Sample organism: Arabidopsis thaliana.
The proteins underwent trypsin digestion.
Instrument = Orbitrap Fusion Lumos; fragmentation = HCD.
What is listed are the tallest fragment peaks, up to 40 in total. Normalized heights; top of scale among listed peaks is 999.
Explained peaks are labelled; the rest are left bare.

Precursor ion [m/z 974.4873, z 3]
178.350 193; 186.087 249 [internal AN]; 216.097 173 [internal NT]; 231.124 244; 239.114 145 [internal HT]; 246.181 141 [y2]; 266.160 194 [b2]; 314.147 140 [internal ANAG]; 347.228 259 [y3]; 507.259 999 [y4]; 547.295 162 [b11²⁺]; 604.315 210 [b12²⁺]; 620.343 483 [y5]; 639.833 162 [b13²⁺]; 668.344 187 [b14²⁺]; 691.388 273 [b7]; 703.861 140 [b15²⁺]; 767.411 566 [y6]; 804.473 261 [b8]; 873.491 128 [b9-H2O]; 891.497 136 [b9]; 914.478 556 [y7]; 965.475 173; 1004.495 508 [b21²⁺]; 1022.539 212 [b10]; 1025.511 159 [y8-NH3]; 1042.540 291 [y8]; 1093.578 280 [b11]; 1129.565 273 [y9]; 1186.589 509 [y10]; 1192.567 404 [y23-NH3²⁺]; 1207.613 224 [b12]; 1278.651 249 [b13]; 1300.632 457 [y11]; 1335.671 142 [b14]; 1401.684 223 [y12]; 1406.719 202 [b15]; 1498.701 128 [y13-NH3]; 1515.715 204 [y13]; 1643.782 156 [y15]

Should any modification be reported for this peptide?
Yes, list carbamidomethylation on C25.

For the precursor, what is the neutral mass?
First m/z − 1.00728, then × 3: 2920.440 Da.

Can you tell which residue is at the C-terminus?
Lysine, K.

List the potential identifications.
* KHTGPGILSMANAGANTNGSQFFIC[Carbamidomethyl]TVK: very high

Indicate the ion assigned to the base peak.
m/z 507.259 corresponds to y4, i.e. the last 4 residues (CTVK), charge 1+.